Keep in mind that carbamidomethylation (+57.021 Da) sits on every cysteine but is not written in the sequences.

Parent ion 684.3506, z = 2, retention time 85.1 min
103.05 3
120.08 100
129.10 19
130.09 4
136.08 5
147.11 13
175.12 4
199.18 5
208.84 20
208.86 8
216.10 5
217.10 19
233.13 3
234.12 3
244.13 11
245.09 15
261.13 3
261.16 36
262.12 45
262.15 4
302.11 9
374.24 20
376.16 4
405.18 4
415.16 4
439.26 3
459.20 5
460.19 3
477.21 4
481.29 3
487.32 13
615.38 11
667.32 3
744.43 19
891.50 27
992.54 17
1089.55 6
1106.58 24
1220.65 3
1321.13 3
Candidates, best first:
  FNNTFEQLINK, firm
Elemental formula: C62H94N16O19
Theoretical neutral mass: 1366.6881 Da
Explained intensity: 80%
Bond coverage: 9 of 10
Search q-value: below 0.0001
Protein's organism: Liquorilactobacillus hordei
Neutral mass: 1366.687 Da
Stretches of unproven order: F1-N2
Ions assigned: 120.08 = imm(F) | 129.10 = y1-H2O | 130.09 = y1-NH3 | 147.11 = y1 | 216.10 = internal NT | 234.12 = a2 | 244.13 = y2-NH3 | 245.09 = b2-NH3 | 261.16 = y2 | 262.12 = b2 | 374.24 = y3 | 376.16 = b3 | 405.18 = internal FEQ | 459.20 = b4-H2O | 460.19 = b4-NH3 | 477.21 = b4 | 487.32 = y4 | 615.38 = y5 | 744.43 = y6 | 891.50 = y7 | 992.54 = y8 | 1089.55 = b9-H2O | 1106.58 = y9

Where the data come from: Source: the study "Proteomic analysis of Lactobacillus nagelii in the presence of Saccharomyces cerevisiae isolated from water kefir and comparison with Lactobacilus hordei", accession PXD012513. Sample conditions: organism: Liquorilactobacillus hordei; strain: TMW 1.1822; material: whole culture cells; treatment: none (single culture); time: 10 hour; medium: water kefir medium. The peptides result from digestion with trypsin. Instrument: Q Exactive HF (fragmentation by HCD).